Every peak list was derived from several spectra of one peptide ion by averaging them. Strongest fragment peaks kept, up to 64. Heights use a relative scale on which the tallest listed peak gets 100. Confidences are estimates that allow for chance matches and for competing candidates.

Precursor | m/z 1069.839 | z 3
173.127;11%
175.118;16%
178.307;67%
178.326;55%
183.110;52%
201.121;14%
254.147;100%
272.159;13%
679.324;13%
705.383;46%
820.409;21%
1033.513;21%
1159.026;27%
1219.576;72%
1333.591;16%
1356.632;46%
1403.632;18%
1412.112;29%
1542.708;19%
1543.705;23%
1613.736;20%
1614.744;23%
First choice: VTALGTDSFSQQMLDAWHGENVDTSLTQR
How sure: 90%
Modified residues: none
Monoisotopic mass: 3206.4939 Da
Cleavages seen: 11 of 28
Protein: 2-dehydro-3-deoxygluconokinase (kdgK, P37647)
Position in protein: 51-79
Labelled peaks: a(2) (173.127); y(1) (175.118); b(2)-18 (183.110); b(2) (201.121); b(3)-18 (254.147); b(3) (272.159); y(6) (705.383); y(7) (820.409); y(9) (1033.513); y(11) (1219.576); y(12) (1356.632); y(25)-17(2+) (1403.632); y(25)(2+) (1412.112); y(13) (1542.708); y(13) isotope (1543.705); y(14) (1613.736); y(14) isotope (1614.744)

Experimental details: Sample source (organism): Escherichia coli. The technique used to fragment the peptides was HCD.